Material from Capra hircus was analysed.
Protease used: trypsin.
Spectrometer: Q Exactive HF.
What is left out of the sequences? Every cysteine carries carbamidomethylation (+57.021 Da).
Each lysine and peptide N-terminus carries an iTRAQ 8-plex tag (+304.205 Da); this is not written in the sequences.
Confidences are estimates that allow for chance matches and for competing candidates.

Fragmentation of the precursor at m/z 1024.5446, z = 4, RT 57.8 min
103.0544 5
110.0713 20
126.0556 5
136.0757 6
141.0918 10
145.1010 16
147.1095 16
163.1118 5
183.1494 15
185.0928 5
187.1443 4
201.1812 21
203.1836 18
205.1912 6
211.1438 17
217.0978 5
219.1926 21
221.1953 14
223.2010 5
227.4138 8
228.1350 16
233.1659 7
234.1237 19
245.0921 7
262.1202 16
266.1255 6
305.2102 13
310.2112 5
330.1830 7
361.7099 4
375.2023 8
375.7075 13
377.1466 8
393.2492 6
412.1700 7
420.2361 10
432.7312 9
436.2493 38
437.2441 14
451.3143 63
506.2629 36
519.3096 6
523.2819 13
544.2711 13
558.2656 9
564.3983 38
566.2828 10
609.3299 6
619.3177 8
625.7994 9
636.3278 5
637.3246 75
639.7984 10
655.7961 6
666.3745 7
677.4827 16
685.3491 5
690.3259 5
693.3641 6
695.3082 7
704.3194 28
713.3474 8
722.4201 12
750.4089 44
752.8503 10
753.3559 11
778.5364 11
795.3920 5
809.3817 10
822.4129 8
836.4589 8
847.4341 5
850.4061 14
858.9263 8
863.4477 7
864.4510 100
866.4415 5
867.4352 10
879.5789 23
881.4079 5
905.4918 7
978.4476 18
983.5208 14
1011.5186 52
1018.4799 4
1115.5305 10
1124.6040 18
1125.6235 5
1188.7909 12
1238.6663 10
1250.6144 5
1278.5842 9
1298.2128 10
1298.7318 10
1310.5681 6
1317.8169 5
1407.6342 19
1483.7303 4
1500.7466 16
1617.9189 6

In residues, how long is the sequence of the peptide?
Length: 29 residues.

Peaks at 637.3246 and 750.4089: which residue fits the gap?
The spacing of 113.0843 matches leucine or isoleucine (L/I), whose residue mass is 113.0841.

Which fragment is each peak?
y1 at 451.3143 | y2 at 564.3983 | y3 at 677.4827 | y4 at 778.5364 | y5 at 879.5789 | y8 at 1188.7909 | y9 at 1317.8169 | y19++ at 1298.2128 | b1 at 436.2493 | b2 at 523.2819 | b3 at 637.3246 | b4 at 750.4089 | b5 at 864.4510 | b6 at 1011.5186 | b7 at 1124.6040 | b10 at 1500.7466 | b3-H2O at 619.3177 | b5-NH3 at 847.4341 | b10-NH3 at 1483.7303 | a3 at 609.3299 | a5 at 836.4589 | a6 at 983.5208 | PI-CO internal at 183.1494 | PI internal at 211.1438 | NI internal at 228.1350 | HQ internal at 266.1255 | PLV internal at 310.2112 | INF internal at 375.2023 | NFD internal at 377.1466 | PPIEE internal at 566.2828 | PPIEEF internal at 713.3474 | PIEEFH internal at 753.3559 | imm. H at 110.0713 | imm. Y at 136.0757 | intact tag at 305.2102

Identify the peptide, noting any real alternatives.
1) MSNINFLNFDPPIEEFHQHYEPLVTTLIK, probability 99%

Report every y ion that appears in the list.
y1, y2, y3, y4, y5, y8, y9 and y19.